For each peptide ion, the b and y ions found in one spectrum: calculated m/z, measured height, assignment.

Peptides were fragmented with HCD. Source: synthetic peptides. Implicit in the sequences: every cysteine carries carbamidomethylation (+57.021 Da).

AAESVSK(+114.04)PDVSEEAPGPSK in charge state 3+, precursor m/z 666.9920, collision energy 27
143.081 | 32 "b2"
147.113 | 1 "y1"
243.140 | 7 "y5^2+"
272.124 | 16 "b3"
278.658 | 1 "y6^2+"
331.198 | 4 "y3"
359.156 | 11 "b4"
388.219 | 7 "y4"
394.201 | 1 "b7^2+"
451.217 | 4 "y9^2+"
458.225 | 6 "b5"
485.272 | 67 "y5"
500.751 | 1 "y10^2+"
545.257 | 2 "b6"
556.309 | 24 "y6"
606.791 | 33 "y12^2+"
657.812 | 2 "b12^2+"
685.352 | 27 "y7"
727.860 | 29 "y13^2+"
771.376 | 33 "y14^2+"
787.394 | 8 "b7"
814.394 | 19 "y8"
820.910 | 15 "y15^2+"
864.426 | 21 "y16^2+"
883.416 | 3 "b17^2+"
901.426 | 46 "y9"
928.947 | 10 "y17^2+"
964.466 | 1 "y18^2+"
999.474 | 4 "b9"
1000.495 | 10 "y10"
1098.543 | 4 "b10"
1115.521 | 7 "y11"
1212.574 | 100 "y12"

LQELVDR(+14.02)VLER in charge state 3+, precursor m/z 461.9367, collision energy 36
175.119 | 40 "y1"
242.150 | 12 "b2"
304.162 | 4 "y2"
343.719 | 45 "y5^2+"
371.193 | 4 "b3"
401.233 | 11 "y6^2+"
417.246 | 9 "y3"
450.767 | 21 "y7^2+"
507.309 | 44 "y8^2+"
516.314 | 14 "y4"
571.830 | 100 "y9^2+"
635.859 | 47 "y10^2+"

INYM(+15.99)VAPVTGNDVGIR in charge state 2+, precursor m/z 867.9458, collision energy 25
175.119 | 2 "y1"
228.134 | 7 "b2"
345.224 | 4 "y3"
391.198 | 9 "b3"
444.293 | 4 "y4"
514.280 | 2 "y10^2+"
538.233 | 13 "b4"
637.301 | 12 "b5"
672.851 | 1 "y13^2+"
673.363 | 2 "y6"
708.339 | 19 "b6"
730.384 | 7 "y7"
754.382 | 9 "y14^2+"
831.432 | 11 "y8"
904.460 | 2 "b8"
930.500 | 2 "y9"
1027.553 | 100 "y10"
1098.590 | 42 "y11"
1197.659 | 14 "y12"
1344.694 | 4 "y13"
1507.757 | 1 "y14"

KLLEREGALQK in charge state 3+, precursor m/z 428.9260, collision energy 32
147.113 | 77 "y1"
242.186 | 9 "b2"
275.171 | 14 "y2"
388.255 | 9 "y3"
401.233 | 6 "y7^2+"
413.743 | 3 "b7^2+"
449.261 | 29 "b8^2+"
465.754 | 11 "y8^2+"
505.803 | 17 "b9^2+"
516.314 | 6 "y5"
522.296 | 89 "y9^2+"
569.833 | 3 "b10^2+"
578.838 | 100 "y10^2+"
645.357 | 3 "y6"
801.458 | 3 "y7"
930.500 | 9 "y8"
1043.584 | 3 "y9"